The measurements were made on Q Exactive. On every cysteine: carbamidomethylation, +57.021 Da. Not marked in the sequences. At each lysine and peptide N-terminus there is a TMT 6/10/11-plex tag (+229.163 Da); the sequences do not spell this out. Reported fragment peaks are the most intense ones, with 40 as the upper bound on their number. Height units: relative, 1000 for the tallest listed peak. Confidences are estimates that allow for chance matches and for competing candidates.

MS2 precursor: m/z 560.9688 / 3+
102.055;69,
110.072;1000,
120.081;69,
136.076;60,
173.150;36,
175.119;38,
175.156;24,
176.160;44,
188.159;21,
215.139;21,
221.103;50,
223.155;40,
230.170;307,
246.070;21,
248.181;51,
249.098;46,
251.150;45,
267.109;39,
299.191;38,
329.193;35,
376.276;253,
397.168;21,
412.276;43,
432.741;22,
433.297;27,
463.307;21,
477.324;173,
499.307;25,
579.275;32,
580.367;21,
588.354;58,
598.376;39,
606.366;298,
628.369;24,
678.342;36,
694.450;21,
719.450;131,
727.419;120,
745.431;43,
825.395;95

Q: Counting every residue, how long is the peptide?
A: It contains 10 residues.

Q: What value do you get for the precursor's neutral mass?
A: (m/z − 1.00728) × 3 = 1679.885 Da.

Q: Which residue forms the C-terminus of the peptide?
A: Lysine, written K.

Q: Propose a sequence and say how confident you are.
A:
- S(ph)LSVEHLETK - very strong, 99%

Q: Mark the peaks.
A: 102.06 -> imm E, 110.07 -> imm H, 223.16 -> int HL-CO, 230.17 -> cleaved tag, 249.10 -> int EH-H2O, 251.15 -> int HL, 267.11 -> int EH, 376.28 -> y1, 397.17 -> b1, 412.28 -> b2-H3PO4, 432.74 -> b6-H3PO4++, 477.32 -> y2, 499.31 -> b3-H3PO4, 579.28 -> b3-H2O, 588.35 -> y3-H2O, 598.38 -> b4-H3PO4, 606.37 -> y3, 678.34 -> b4-H2O, 719.45 -> y4, 727.42 -> b5-H3PO4, 825.40 -> b5

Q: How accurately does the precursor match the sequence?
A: The computed m/z is 560.9706; the error is therefore -3.3 ppm.

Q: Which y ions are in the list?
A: y1, y2, y3 and y4.

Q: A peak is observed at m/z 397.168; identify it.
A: For m/z 397.168, the assignment is b1: the first residue (S), charge 1+.